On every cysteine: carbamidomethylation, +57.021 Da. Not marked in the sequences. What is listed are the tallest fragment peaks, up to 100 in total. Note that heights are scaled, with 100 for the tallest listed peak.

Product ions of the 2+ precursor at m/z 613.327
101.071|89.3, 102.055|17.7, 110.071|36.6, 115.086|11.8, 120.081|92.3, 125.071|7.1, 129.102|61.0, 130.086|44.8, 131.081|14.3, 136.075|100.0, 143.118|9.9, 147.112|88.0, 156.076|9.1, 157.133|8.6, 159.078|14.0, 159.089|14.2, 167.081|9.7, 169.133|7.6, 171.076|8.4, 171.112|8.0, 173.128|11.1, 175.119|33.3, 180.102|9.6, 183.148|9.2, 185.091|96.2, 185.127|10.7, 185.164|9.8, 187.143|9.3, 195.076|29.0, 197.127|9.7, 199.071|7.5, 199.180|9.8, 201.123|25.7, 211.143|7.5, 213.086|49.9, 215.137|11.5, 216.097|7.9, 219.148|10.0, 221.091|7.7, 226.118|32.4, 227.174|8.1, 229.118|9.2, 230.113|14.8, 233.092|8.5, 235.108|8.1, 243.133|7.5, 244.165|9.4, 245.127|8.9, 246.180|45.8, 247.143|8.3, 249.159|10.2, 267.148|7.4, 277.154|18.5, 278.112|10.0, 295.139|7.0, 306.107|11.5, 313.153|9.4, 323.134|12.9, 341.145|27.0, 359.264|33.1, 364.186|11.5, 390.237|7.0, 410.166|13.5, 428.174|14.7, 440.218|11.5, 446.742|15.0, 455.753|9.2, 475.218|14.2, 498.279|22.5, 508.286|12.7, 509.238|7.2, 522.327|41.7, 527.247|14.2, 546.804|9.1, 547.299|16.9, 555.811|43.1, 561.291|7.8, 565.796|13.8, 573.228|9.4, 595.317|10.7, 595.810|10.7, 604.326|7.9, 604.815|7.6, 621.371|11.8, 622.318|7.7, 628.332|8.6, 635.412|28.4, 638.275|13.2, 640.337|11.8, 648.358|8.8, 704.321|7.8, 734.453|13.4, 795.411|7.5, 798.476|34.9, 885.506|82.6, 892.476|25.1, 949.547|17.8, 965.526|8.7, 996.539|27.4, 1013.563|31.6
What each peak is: 147.11 = y1 | 246.18 = y2 | 359.26 = y3 | 522.33 = y4 | 635.41 = y5 | 798.48 = y6 | 885.51 = y7 | 1013.56 = y8 | 555.81 = y9^2+ | 213.09 = b2 | 341.15 = b3 | 428.17 = b4 | 704.32 = b6 | 129.10 = y1-H2O | 130.09 = y1-NH3 | 996.54 = y8-NH3 | 498.28 = y8-H2O^2+ | 546.80 = y9-H2O^2+ | 547.30 = y9-NH3^2+ | 195.08 = b2-H2O | 323.13 = b3-H2O | 410.17 = b4-H2O | 573.23 = b5-H2O | 185.09 = a2 | 313.15 = a3 | 604.82 = prec-NH3^2+ | 216.10 = int. QS | 226.12 = int. PQ | 249.16 = int. YL-CO | 277.15 = int. YL | 364.19 = int. SYL | 390.24 = int. LYL | 440.22 = int. YLY | 527.25 = int. SYLY | 101.07 = Imm-Q | 136.08 = Imm-Y
Match: N(+0.98)PQSYLYLVK, secure
PTMs: deamidation on N1; Formula: C58H88N12O17; Theoretical neutral mass: 1224.6390 Da; Matched intensity: 59%; Cleavages seen: 9 of 9; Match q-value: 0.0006; Measured neutral mass: 1224.639 Da

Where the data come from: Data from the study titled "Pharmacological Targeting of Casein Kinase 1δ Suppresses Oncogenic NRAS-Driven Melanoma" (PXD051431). The specimen is from Homo sapiens. Enzyme: trypsin. Precursors were fragmented using HCD; instrument: Q Exactive.